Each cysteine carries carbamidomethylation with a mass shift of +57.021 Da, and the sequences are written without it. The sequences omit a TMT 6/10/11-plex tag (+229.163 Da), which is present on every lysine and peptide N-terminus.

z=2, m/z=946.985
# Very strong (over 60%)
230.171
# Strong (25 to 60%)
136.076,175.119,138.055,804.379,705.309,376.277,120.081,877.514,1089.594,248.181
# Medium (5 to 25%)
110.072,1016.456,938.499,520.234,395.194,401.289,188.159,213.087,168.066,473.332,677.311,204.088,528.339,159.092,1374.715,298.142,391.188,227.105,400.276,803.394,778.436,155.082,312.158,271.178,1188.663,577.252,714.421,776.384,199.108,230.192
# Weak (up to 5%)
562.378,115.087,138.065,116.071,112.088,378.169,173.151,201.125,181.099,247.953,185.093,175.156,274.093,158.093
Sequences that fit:
1. CEGQ(deam)VPDVTFELLR (0.35)
Neutral mass: 1891.955 Da
Peak annotations: y_1 at 175.119 | y_3 at 401.289 | y_7 at 877.514 | y_9 at 1089.594 | y_10 at 1188.663 | y_12 at 1374.715 | b_4 at 705.309 | b_5 at 804.379 | b_7 at 1016.456 | y_1-NH3 at 158.093 | y_2-NH3 at 271.178 | a_4 at 677.311 | a_5 at 776.384 | VPD internal at 312.158 | TFE internal at 378.169 | imm R-NH3 at 112.088 | imm F at 120.081 | tag ion at 230.171

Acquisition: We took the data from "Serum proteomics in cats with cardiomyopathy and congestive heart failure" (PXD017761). Organism(s): Felis catus. The sample: material: serum. Cleaved with trypsin. Tandem mass spectra were obtained on Q Exactive.